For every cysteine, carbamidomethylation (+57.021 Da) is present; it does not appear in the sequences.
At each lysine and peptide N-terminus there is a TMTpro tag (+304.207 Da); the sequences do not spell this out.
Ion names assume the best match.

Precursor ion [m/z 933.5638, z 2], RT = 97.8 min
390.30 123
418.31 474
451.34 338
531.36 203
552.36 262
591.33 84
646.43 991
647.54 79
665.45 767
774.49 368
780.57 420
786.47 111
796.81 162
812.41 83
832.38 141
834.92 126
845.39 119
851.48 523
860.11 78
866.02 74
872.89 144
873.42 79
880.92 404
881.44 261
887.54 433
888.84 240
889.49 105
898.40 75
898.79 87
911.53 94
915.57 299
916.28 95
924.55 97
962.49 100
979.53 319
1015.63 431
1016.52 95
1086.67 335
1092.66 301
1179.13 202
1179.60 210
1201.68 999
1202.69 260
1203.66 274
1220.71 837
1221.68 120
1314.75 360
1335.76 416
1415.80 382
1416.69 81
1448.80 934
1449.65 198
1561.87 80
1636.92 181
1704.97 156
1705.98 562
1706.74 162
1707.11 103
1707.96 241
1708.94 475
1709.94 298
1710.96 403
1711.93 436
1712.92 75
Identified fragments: 451.34 (y1) | 552.36 (y2) | 665.45 (y3) | 780.57 (y4) | 851.48 (y5) | 979.53 (y6) | 1092.66 (y7) | 1220.71 (y8) | 1335.76 (y9) | 1448.80 (y10) | 418.31 (b1) | 531.36 (b2) | 646.43 (b3) | 774.49 (b4) | 887.54 (b5) | 1015.63 (b6) | 1086.67 (b7) | 1201.68 (b8) | 1314.75 (b9) | 1415.80 (b10) | 962.49 (y6-NH3) | 1203.66 (y8-NH3) | 390.30 (a1) | 924.55 (parent-H2O++) | 647.54 (b3 isotope) | 1016.52 (b6 isotope) | 1221.68 (y8 isotope) | 1416.69 (b10 isotope) | 1449.65 (y10 isotope)
Best hit: ILDQLQADLTK
How sure: confident, 99%
PTMs: only the fixed ones | Formula: C71[13C]14H146N16[15N]4O25 | Theoretical neutral mass: 1865.1119 Da | Matched intensity: 63% | Bonds covered: 10 of 10 | Protein match: Vitamin B12 ABC transporter, B12-binding component BtuF (KY5_3634, A0A291QAK3) | Location: 315-325

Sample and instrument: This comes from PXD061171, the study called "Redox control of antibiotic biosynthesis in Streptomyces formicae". Organism: Streptomyces formicae. Sample details: material: whole-cell biomass; medium: SFM agar; time: 5 days growth. The proteins underwent trypsin digestion. The fragmentation method was CID, and the measurements were made on Orbitrap Eclipse. Fragment masses are of low resolution, good to about 0.5 m/z.